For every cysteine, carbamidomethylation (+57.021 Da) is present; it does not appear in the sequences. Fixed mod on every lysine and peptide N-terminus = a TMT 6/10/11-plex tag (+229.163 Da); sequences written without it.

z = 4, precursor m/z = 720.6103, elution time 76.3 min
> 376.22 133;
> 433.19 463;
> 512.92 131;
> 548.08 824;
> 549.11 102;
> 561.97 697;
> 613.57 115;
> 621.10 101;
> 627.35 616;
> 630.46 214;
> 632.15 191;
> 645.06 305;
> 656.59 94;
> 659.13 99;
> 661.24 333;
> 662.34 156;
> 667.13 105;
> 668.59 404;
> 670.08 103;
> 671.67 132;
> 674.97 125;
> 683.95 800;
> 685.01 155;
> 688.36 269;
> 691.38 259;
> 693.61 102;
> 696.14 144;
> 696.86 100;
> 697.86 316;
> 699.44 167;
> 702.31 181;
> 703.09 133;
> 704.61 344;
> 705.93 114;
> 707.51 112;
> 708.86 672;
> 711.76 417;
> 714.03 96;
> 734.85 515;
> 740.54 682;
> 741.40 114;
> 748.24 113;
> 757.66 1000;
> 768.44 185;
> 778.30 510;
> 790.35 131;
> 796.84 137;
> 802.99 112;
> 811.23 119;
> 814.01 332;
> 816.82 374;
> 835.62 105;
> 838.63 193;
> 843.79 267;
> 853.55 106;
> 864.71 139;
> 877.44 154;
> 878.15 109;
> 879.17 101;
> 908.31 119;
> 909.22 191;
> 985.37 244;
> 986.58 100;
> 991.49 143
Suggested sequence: LQNGDLDHMIPQHCNSELDGK - 99%
Modifications: only the fixed ones | Molecular formula: C115[13C]8H197N33[15N]2O40S2 | Calculated mass: 2878.4108 Da | Mass error: +0.5 ppm | Intensity explained: 44% | Bond coverage: 11 of 20 | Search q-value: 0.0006 | Organism: Mus musculus | Order taken from the database: L1-D7, H8-M9, Q12-C14
Peak identities:
- y11 2+, 757.66
- y3, 548.08
- b10 2+, 683.95
- y10 2+, 708.86
- b9 2+, 627.35
- b18 3+, 778.30
- y2, 433.19
- b15 3+, 668.59
- y4, 661.24
- y12 2+, 814.01
- b7, 985.37
- y4 isotope, 662.34
- y6, 877.44
- y7, 991.49
- y1, 376.22
- y5, 790.35
- y3 isotope, 549.11

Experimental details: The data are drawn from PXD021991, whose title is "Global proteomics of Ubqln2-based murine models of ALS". Species in the dataset: Homo sapiens and Mus musculus. Sample conditions: material: hippocampus; tmt channels: Ubqln2 knockout and wild type littermates mixed; method: TMT10-plex SPS-MS3, Orbitrap Fusion; fraction: 2. Proteins were cut into peptides with trypsin. Fragmentation method: CID. Fragments were measured at unit resolution, so match them within 0.5 m/z.